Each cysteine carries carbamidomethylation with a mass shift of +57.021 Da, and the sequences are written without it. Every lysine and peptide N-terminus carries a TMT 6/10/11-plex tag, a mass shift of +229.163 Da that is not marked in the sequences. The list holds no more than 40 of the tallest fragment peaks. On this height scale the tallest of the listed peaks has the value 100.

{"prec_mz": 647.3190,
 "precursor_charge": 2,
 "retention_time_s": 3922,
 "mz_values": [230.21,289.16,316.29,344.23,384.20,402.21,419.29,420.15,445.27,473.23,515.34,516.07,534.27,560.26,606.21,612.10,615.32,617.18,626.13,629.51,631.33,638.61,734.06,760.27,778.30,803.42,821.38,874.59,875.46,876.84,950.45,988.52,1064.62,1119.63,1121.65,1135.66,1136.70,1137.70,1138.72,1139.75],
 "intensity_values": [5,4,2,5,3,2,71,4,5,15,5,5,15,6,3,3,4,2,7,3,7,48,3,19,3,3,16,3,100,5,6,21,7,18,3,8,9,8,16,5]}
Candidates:
#1 NESAEDLMR 0.99
Modifications: only the fixed ones | Elemental formula: C49[13C]4H89N14[15N]O20S | Calculated mass: 1292.6234 Da | Matched intensity: 77% | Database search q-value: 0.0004 | Species: Paratrimastix pyriformis | Stretches of unproven order: none
Peak assignments: {"y3": 419.29, "y4": 534.27, "y7": 821.38, "y8": 950.45, "b1": 344.23, "b2": 473.23, "b3": 560.26, "b4": 631.33, "b5": 760.27, "b6": 875.46, "b7": 988.52, "b8": 1119.63, "y2-NH3": 289.16, "y7-H2O": 803.42, "a1": 316.29, "a2": 445.27, "parent-H2O++": 638.61, "y3 13C": 420.15}

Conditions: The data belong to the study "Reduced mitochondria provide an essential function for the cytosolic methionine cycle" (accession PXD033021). The sample analysed here came from Paratrimastix pyriformis. Recorded for this sample: material: cells; tmt channels: differential centrifugation subcellular fractions (LOPIT). For digestion, trypsin was used. Instrument: Orbitrap Fusion; fragmentation: CID. The fragment scans are low resolution (about ±0.5 m/z).